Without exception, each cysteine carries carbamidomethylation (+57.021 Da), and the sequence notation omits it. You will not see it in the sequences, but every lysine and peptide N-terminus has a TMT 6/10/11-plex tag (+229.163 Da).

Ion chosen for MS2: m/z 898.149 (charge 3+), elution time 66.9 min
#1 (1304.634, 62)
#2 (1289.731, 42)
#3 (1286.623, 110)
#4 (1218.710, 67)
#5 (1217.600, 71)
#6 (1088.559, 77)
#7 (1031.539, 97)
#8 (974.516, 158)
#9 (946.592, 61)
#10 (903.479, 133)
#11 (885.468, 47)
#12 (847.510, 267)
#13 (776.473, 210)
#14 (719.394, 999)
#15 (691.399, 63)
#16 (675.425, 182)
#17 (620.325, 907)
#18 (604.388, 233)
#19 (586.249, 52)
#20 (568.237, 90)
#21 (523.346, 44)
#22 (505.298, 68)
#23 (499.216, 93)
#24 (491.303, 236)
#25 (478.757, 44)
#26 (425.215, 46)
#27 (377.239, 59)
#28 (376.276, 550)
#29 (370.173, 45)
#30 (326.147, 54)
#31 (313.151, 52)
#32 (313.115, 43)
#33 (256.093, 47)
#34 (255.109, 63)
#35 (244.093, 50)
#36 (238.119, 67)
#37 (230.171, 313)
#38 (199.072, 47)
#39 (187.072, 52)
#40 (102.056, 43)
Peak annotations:
376.28 y1
491.30 y2
604.39 y3
675.43 y4
776.47 y5
847.51 y6
1289.73 y12
377.24 b1
505.30 b2
620.33 b3
719.39 b4
903.48 b6
974.52 b7
1031.54 b8
1088.56 b9
1217.60 b10
1304.63 b11
885.47 b6-H2O
1286.62 b11-H2O
691.40 a4
187.07 GE internal
244.09 QD internal
313.15 PSAG internal
370.17 PSAGG internal
499.22 PSAGGE internal
102.06 immonium E
230.17 intact tag
Peptide: FQDVPSAGGESVAGGGTVATALDK
Match confidence: 99%
Mods: only the fixed ones
Chemical formula: C111[13C]8H192N28[15N]2O40
Monoisotopic mass: 2691.4121 Da
Taxon: Mus musculus
Precursor neutral mass: 2691.425 Da
Order not fixed by the main ion series: P5-S6, A13-V18

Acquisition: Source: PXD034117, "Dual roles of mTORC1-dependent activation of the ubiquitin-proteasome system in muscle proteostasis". The sample under study is from Mus musculus. The sample: material: skeletal muscle. Proteins were cut into peptides with trypsin. Instrument for these spectra: Q Exactive HF.